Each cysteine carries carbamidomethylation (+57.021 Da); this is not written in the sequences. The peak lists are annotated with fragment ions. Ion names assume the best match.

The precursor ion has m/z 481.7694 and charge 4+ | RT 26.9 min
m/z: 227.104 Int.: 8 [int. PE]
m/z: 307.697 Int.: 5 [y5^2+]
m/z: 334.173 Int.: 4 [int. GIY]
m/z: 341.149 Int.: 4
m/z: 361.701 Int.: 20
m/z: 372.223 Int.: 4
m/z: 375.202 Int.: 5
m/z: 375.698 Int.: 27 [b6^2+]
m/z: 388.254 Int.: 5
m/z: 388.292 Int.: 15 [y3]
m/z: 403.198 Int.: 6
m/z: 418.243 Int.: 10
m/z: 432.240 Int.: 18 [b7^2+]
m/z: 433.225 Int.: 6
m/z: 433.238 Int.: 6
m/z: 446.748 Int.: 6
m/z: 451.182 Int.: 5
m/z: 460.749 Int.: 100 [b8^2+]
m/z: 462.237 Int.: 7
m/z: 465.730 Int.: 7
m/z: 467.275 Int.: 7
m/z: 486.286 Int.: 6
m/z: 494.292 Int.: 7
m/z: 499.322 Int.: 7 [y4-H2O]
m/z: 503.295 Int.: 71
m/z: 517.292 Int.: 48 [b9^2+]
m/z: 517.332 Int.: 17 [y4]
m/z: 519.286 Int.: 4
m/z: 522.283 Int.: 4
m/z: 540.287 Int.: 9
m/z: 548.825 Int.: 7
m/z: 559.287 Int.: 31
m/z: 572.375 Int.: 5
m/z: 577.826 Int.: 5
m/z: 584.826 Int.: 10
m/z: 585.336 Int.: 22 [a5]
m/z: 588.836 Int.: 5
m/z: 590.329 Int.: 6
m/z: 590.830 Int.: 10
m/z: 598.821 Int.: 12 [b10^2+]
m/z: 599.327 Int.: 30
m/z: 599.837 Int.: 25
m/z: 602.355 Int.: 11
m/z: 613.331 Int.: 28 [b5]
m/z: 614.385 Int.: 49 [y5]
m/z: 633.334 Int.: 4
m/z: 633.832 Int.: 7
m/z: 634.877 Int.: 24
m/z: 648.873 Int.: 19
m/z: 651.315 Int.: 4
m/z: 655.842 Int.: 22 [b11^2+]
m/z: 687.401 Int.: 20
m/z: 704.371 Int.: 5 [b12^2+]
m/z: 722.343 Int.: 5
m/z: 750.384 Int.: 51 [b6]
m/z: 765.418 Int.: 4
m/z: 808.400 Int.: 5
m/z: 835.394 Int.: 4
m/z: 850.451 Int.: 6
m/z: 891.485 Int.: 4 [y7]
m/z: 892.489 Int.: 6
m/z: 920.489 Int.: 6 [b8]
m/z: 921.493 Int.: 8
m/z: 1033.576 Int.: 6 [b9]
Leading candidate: IDRLDHLGIYNPELKK
P(correct): 0.99
Molecular formula: C87H142N24O25
Mass error: -4.8 ppm
Intensity explained: 50%
Bond coverage: 9 of 15
Neutral mass: 1923.048 Da
Residues whose order the peaks leave open: I1-D5, L14-K16

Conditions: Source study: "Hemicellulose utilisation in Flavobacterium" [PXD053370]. Derived from Flavobacterium sp. F52. Experimental condition: strain: DSM2064 (UW101); material: whole cells; medium: minimal A medium with xyloglucan. Proteolytic enzyme: trypsin. What were the spectra measured on? Orbitrap Fusion.